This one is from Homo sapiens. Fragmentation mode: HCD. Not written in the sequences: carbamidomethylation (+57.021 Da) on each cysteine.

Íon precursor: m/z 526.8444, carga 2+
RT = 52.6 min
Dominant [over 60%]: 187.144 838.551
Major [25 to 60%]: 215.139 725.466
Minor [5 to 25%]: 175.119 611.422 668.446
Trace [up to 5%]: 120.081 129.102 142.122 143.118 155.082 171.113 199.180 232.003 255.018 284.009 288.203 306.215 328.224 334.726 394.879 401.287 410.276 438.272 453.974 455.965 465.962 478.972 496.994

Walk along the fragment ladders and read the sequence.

The precursor at m/z 526.8444, charge 2+, has a neutral mass of 1051.674 Da.

Take water plus a proton (19.018) as the start and read the y series from the C-terminus:
y1 175.119: +156.101 = R
y2 288.203: +113.084 = L/I
y3 401.287: +113.084 = L/I
y5 611.422: +210.135 = a gap, perhaps L/I + P
y6 668.446: +57.024 = G
y7 725.466: +57.020 = G
y8 838.551: +113.085 = L/I
Spacing between the final y ion and MH+: 214.13 = a gap, perhaps L/I + T

The b ions, taken from the N-terminus, build up from a proton (1.007):
b2 215.139: +214.132 = a gap, perhaps L/I + T
b3 328.224: +113.085 = L/I

The steps fix <214.132>LGG<210.135>LLR, where a mass stands for residues that they leave open. L is written for L/I.

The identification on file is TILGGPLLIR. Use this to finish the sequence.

Gap 214.132 -> TI (214.132)
Gap 210.135 -> PL (210.137)
Its calculated mass is 1051.675 Da, and the precursor gives 1051.674.

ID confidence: confident, 99%
Annotated peaks: internal-LG-CO 143.118, internal-GP 155.082, internal-LG 171.113, y1 175.119, a2 187.144, b2 215.139, y2 288.203, y5^2 306.215, b3 328.224, y6^2 334.726, y3 401.287, y5 611.422, y6 668.446, y7 725.466, y8 838.551